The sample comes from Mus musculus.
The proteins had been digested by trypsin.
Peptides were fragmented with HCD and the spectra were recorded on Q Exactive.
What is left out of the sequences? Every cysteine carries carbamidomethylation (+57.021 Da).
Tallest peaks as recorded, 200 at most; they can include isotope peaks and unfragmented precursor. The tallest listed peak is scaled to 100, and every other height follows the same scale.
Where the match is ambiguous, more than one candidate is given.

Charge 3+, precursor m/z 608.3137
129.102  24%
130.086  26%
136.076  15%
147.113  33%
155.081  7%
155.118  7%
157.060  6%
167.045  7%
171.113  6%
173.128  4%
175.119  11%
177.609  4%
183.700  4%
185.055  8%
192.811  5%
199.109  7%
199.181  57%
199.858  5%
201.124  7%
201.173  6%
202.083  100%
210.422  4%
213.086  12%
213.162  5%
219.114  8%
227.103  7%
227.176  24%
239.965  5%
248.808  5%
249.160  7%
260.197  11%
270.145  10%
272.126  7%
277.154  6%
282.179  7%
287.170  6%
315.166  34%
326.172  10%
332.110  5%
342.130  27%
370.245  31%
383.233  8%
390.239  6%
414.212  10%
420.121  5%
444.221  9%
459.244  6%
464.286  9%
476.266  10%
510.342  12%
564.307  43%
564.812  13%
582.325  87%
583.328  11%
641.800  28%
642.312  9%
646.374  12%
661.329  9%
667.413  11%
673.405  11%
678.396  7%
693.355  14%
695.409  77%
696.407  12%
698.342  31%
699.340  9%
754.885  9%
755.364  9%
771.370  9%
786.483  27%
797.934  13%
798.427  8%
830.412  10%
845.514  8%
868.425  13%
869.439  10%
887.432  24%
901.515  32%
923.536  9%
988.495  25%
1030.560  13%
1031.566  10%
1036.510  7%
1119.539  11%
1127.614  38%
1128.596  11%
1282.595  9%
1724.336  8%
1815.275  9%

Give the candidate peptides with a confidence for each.
SNILIYMTGHGGN[Deamidated]GFLK (prob. 95%)

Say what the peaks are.
* 202.083 = b2
* 315.166 = b3
* 147.113 = y1
* 698.342 = y13²⁺
* 641.800 = y12²⁺
* 130.086 = y1-NH3
* 988.495 = y10
* 887.432 = y9
* 129.102 = y1-H2O
* 136.076 = imm Y
* 693.355 = y7
* 260.197 = y2
* 1119.539 = y11
* 830.412 = y8
* 754.885 = y14²⁺
* 444.221 = y9²⁺
* 464.286 = y4
* 1282.595 = y12
* 185.055 = b2-NH3
* 390.239 = y3-NH3
* 287.170 = a3